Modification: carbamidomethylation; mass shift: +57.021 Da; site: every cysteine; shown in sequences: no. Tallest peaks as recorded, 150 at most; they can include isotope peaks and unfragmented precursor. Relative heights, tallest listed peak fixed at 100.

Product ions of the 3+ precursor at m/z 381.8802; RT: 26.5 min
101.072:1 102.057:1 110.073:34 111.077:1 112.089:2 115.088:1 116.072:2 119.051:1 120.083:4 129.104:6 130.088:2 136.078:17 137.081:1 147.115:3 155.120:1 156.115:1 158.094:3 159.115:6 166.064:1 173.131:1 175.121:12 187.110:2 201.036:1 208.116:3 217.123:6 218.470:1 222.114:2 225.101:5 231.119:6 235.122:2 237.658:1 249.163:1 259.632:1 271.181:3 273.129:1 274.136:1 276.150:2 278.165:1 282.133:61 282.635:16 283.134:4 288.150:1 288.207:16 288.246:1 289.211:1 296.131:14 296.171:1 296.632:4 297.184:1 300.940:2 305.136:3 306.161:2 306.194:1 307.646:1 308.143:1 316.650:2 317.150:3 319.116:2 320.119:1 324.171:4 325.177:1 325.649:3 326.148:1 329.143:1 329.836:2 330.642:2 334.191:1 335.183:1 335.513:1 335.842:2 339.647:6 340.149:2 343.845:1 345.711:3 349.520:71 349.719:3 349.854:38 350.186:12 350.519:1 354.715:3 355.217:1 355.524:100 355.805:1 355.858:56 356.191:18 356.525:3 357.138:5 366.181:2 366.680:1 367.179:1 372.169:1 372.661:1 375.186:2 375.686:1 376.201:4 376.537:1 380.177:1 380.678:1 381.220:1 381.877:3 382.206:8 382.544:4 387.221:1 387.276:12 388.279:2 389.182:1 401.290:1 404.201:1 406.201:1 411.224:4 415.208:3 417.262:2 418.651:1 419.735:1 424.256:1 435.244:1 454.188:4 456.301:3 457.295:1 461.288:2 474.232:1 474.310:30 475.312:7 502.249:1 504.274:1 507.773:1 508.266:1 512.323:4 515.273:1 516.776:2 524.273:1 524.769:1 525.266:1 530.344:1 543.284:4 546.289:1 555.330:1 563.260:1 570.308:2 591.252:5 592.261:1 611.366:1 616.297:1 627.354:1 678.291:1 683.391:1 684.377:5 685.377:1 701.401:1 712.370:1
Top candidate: HS[-18.0106]VHGNELLR (0.35) / HSVHGNE[-18.0106]LLR (0.05)
The doubt is over which residue is modified.
Peak assignments for the first candidate:
  102.06 Imm-E
  110.07 Imm-H
  111.08 Imm-H isotope
  112.09 Imm-R-NH3
  158.09 y1-NH3
  175.12 y1
  222.11 b4^2
  271.18 y2-NH3
  278.17 a3
  288.15 b3-H2O
  288.21 y2
  289.21 y2 isotope
  306.16 b3
  307.65 b6^2
  372.17 b7^2
  376.20 precursor-NH3^3
  376.54 precursor-NH3^3 isotope
  381.88 precursor^3
  401.29 y3
  411.22 y7-NH3^2
  419.74 y7^2
  512.32 y4-H2O
  530.34 y4
  627.35 y5-NH3
  683.39 y6-H2O
  684.38 y6-NH3
  685.38 y6-NH3 isotope
  701.40 y6

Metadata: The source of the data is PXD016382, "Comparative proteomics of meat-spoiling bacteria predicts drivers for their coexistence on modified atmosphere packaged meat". Sample details: material: bacterial cells; medium: meat simulation medium; time: exponential growth phase. Protein cleavage by trypsin. Spectra from Q Exactive HF-X, fragmentation method HCD.